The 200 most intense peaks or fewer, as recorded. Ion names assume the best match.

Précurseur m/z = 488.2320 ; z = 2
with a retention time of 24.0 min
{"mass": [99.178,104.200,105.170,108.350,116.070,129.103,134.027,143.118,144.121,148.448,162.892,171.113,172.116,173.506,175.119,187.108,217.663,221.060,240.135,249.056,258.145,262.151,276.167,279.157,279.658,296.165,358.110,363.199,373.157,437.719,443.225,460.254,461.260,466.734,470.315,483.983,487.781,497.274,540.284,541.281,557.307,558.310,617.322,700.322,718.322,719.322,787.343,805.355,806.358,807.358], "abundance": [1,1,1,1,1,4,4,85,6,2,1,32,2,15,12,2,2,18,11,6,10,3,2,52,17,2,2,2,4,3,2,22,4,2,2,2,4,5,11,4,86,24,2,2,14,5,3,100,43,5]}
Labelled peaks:
y1 175.119
y2 262.151
y3 363.199
y4 460.254
y5 557.307
y5++ 279.157
y6 718.322
y7 805.355
b2 171.113
b3 258.145
y4-NH3 443.225
y5-NH3 540.284
y7-H2O 787.343
b3-H2O 240.135
a2 143.118
internal-VS 187.108
internal-SC(+58.01)-CO 221.060
internal-SC(+58.01) 249.056
a2 iso1 144.121
b2 iso1 172.116
y5++ iso1 279.658
y4 iso1 461.260
y5 iso1 558.310
y6 iso1 719.322
y7 iso1 806.358
y7 iso2 807.358
Top candidate: AVSC(+58.01)PPTSR (99%)
PTMs: carboxymethylation on C4 | Chemical formula: C39H66N12O15S | Precursor mass error: +0.3 ppm | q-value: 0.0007 | Order taken from the database: A1-V2

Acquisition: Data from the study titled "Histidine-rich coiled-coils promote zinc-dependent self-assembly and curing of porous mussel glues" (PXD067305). Species: Mytilus edulis. Digestion was done with trypsin. Instrument used: Orbitrap Fusion.